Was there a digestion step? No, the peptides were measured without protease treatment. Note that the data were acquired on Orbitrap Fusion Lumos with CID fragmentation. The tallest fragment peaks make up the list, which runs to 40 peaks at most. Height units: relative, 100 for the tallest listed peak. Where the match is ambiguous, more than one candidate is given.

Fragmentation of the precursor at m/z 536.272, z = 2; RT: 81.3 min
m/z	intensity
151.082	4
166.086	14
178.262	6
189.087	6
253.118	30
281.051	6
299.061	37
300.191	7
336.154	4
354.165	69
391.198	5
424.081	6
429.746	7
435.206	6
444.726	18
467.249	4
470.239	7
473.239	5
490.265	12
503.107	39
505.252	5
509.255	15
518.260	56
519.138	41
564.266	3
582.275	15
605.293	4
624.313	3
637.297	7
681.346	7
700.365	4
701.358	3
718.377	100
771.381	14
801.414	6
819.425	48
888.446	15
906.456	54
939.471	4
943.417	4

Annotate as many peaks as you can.
y1 +F 166.086
y2 +S 253.118
y3 +T 354.165
y4 +L 467.249
y5 +D 582.275
y6 +V 681.346
b3 +QYV 391.198
b4 +V 490.265
b5 +D 605.293
b6 +L 718.377
b7 +T 819.425
b8 +S 906.456
y3-H2O 336.154
y5-H2O 564.266
b4-NH3 473.239
b6-H2O 700.365
b7-H2O 801.414
b8-H2O 888.446
internal TS 189.087

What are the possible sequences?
{"QYVVDLTSF": "99%"}

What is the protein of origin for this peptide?
Cancer-related nucleoside-triphosphatase (NTPCR, Q9BSD7), residues 80 to 88.

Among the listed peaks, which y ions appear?
y1, y2, y3, y4, y5 and y6.

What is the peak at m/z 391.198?
The annotation at m/z 391.198 is b3, which stands for the first 3 residues (QYV), charge 1+.